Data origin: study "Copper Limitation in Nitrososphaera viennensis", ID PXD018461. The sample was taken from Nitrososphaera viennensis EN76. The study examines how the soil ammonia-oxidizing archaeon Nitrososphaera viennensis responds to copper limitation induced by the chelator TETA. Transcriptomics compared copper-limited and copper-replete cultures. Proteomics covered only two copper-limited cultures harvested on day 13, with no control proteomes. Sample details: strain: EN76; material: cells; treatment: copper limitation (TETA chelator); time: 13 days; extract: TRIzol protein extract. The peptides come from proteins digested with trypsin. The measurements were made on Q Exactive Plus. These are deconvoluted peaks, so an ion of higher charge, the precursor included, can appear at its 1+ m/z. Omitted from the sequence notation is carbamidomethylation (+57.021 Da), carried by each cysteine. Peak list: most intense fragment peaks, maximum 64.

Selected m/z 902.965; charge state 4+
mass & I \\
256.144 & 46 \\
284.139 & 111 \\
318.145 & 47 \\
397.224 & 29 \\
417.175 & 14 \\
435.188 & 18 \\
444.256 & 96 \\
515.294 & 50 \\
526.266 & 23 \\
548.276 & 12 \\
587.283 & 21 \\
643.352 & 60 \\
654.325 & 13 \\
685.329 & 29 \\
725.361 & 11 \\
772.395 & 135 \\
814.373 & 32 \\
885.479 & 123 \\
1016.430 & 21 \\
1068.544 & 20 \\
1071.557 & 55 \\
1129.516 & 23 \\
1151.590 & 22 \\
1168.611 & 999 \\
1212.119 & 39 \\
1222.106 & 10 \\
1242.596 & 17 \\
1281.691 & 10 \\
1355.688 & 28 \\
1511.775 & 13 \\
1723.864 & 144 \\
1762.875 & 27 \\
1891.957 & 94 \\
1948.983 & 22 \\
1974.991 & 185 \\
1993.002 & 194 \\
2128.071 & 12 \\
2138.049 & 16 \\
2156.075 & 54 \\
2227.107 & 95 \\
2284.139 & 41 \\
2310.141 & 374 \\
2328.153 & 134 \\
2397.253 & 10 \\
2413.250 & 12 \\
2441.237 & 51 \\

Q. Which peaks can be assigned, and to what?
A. 256.14 internal PW-CO, 284.14 internal PW, 397.22 internal IPW, 417.18 b4-H2O, 435.19 b4, 444.26 y4, 515.29 y5, 526.27 internal PWIE, 548.28 b5, 643.35 y6, 654.33 internal PWIEQ, 685.33 b6, 725.36 internal PWIEQA, 772.40 y7, 814.37 b7, 885.48 y8, 1016.43 b9, 1071.56 y9, 1129.52 b10, 1151.59 y10-NH3, 1168.61 y10, 1212.12 b22-H2O^2, 1242.60 b11, 1281.69 y11, 1355.69 b12, 1511.78 b13, 1723.86 b15, 1891.96 b17, 1974.99 b18-H2O, 1993.00 b18, 2128.07 a19, 2138.05 b19-H2O, 2156.08 b19, 2227.11 b20, 2310.14 b21-H2O, 2328.15 b21, 2413.25 a22, 2441.24 b22

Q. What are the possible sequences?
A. GFTEIHESDLIIRPDPATYATIPWIEQAPTAR
Est. probability: 99%

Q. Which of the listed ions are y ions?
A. y4, y5, y6, y7, y8, y9, y10 and y11.

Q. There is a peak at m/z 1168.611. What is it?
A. The ion y10 gives the peak at m/z 1168.611; it corresponds to the last 10 residues (PWIEQAPTAR), charge 1+.